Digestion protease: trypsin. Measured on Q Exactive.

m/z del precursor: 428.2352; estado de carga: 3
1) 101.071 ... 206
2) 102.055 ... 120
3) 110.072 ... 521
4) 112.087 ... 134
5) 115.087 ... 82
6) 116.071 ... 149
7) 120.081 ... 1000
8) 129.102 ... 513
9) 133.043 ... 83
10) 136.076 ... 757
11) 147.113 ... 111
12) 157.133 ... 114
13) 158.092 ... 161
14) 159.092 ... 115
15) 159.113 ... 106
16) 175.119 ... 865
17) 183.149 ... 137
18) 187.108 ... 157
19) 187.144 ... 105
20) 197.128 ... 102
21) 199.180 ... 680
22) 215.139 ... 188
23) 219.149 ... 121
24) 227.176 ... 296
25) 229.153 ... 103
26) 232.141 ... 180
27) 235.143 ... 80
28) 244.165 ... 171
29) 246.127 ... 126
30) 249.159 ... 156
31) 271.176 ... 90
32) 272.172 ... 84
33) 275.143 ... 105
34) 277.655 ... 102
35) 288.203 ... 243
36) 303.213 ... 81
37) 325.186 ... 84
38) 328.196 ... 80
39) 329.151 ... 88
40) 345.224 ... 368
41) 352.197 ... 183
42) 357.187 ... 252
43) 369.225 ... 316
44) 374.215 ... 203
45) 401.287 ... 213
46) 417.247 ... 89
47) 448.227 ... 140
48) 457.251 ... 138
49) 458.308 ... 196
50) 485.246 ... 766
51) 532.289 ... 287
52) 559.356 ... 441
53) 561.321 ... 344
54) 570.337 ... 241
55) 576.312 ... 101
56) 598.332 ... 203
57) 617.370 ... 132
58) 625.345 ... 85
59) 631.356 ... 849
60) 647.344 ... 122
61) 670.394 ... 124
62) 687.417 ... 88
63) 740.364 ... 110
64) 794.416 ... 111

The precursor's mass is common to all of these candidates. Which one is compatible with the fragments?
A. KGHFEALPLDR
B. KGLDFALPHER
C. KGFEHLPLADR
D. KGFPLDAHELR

D, which is KGFPLDAHELR.

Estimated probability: 99%
What each peak is: 102.055: immonium E; 110.072: immonium H; 112.087: immonium R-NH3; 120.081: immonium F; 158.092: y1-NH3; 175.119: y1; 271.176: y2-NH3; 272.172: b5++; 277.655: y4++; 288.203: y2; 417.247: y3; 625.345: y5; 740.364: y6